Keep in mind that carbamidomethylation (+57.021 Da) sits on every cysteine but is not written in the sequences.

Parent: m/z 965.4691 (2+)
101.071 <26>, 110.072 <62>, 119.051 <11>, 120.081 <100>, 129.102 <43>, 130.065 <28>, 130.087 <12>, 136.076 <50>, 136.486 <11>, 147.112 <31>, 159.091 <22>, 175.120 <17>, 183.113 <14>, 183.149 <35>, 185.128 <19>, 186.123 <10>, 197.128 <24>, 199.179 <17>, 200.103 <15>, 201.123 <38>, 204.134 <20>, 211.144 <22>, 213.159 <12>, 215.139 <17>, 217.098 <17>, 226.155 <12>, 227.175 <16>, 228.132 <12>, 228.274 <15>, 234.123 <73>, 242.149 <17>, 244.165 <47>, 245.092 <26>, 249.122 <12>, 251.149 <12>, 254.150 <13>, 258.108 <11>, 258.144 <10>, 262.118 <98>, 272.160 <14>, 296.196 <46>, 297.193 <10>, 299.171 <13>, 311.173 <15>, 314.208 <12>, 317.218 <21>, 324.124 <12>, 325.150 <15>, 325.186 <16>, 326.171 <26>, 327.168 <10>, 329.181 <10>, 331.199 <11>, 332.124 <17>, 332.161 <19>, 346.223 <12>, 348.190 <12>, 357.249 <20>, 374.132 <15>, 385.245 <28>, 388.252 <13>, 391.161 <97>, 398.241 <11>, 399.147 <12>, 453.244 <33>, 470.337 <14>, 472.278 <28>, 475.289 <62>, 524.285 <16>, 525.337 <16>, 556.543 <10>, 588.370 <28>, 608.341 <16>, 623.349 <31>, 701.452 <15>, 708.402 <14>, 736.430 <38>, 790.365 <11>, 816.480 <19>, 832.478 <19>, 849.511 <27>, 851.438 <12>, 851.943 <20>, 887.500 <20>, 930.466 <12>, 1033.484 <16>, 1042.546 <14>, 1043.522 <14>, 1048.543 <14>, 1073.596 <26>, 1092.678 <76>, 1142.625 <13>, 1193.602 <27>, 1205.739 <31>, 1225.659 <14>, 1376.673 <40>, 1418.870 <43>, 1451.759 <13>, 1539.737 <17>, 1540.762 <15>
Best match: NFEYSSEWADLISALGK
Est. probability: 99%
Elemental formula: C88H128N20O29
Error: +4.2 ppm
Bond coverage: 11 of 16
Neutral mass: 1928.924 Da
Residues whose order the peaks leave open: N1-F2, Y4-E7, W8-A9
Fragment ions: 120.081: F immonium; 129.102: y1-H2O; 130.087: y1-NH3; 136.076: Y immonium; 147.112: y1; 159.091: W immonium; 186.123: y2-H2O; 204.134: y2; 234.123: a2; 242.149: int. ALG; 245.092: b2-NH3; 254.150: int. ISA-H2O; 262.118: b2; 272.160: int. ISA; 317.218: y3; 329.181: int. SALG; 374.132: b3-NH3; 388.252: y4; 391.161: b3; 475.289: y5; 588.370: y6; 701.452: y7; 816.480: y8; 1073.596: y10
Apparently also in the isolation window: VTIAQGGVLPNIQAVLLPK, 2+, precursor 966.09. Ions: 201.123: b2; 244.165: y2; 314.208: b3; 357.249: y3; 385.245: b4; 1092.678: y10; 1418.870: y14

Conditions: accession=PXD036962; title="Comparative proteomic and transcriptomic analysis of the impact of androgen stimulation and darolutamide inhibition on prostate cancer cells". The sample was prepared from Homo sapiens. Sample conditions: strain: VCaP; material: prostate cancer cell line. enzyme=trypsin. Recorded with HCD fragmentation (instrument: Q Exactive Plus).